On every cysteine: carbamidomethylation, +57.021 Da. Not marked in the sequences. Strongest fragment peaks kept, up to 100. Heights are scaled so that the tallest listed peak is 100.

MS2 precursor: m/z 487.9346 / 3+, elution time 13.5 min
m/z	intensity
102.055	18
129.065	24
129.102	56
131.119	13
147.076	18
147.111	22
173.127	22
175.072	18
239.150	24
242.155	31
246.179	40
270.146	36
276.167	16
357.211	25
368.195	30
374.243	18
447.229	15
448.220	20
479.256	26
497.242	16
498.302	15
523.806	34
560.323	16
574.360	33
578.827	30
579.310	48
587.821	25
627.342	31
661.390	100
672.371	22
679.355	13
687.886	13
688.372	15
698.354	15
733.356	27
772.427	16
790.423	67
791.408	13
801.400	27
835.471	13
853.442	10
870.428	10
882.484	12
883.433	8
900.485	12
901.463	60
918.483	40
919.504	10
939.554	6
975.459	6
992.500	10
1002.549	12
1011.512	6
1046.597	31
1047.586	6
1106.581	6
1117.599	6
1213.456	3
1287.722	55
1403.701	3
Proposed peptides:
  SSLQKQESSIQVK (confidence 99%)
Modified residues: none
Chemical formula: C61H108N18O23
Calculated monoisotopic mass: 1460.7835 Da
Precursor mass error: -1.0 ppm
Cleavages seen: 12 of 12
Source protein: Restin homolog (LOC109057296, A0A9Q9V1G5)
Species: Cyprinus carpio
Neutral mass: 1460.782 Da
Annotation:
147.111,y(1)
246.179,y(2)
374.243,y(3)
574.360,y(5)
661.390,y(6)
790.423,y(7)
918.483,y(8)
1046.597,y(9)
523.806,y(9)++
587.821,y(10)++
1287.722,y(11)
687.886,y(12)++
175.072,b(2)
672.371,b(6)
801.400,b(7)
975.459,b(9)
129.102,y(1)-H2O
357.211,y(3)-NH3
772.427,y(7)-H2O
900.485,y(8)-H2O
901.463,y(8)-NH3
578.827,y(10)-H2O++
579.310,y(10)-NH3++
270.146,b(3)-H2O
870.428,b(8)-H2O
147.076,a(2)
498.302,int. LQKQ
102.055,immonium E

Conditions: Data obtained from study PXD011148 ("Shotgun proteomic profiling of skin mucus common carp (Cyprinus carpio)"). The origin of the sample is Cyprinus carpio. The sample: material: skin mucus; treatment: Ichthyophthirius multifiliis exposure by cohabitation; time: 9 days post-exposure; group: exposed 9 days. Digestion was done with trypsin. Acquired on TripleTOF 5600.